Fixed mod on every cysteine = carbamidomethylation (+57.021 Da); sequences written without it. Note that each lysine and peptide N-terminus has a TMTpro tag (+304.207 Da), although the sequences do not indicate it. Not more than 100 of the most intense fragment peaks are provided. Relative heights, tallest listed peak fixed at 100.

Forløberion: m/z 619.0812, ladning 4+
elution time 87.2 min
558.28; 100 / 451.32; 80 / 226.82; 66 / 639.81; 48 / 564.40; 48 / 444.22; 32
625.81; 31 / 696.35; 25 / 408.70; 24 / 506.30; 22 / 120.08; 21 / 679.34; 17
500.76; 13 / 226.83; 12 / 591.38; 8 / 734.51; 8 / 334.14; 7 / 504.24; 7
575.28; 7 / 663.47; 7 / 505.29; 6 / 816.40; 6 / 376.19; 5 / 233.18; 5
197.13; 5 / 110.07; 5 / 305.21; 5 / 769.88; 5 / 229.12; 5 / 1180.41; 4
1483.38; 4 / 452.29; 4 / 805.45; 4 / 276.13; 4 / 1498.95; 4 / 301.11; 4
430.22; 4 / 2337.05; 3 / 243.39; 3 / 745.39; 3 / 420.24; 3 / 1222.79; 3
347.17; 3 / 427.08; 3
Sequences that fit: {"DMQHALDYLFADGQLK": "99%"}
Modified residues: only the fixed ones
Molecular formula: C99[13C]14H175N23[15N]4O32S
Calculated monoisotopic mass: 2472.2968 Da
Error: -0.5 ppm
Share of listed intensity explained: 65%
Bond coverage: 11 of 15
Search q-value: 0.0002
Peak assignments:
mz,ion
451.32,y1
564.40,y2
420.24,b1
679.34,b3
816.40,b4
408.70,b4 2+
444.22,b5 2+
500.76,b6 2+
558.28,b7 2+
639.81,b8 2+
696.35,b9 2+
769.88,b10 2+
229.12,int. LD
301.11,int. DGQ
334.14,int. FAD
110.07,imm(H)
120.08,imm(F)
305.21,intact tag

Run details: The digest was prepared with trypsin. Spectra were acquired on Orbitrap Fusion Lumos.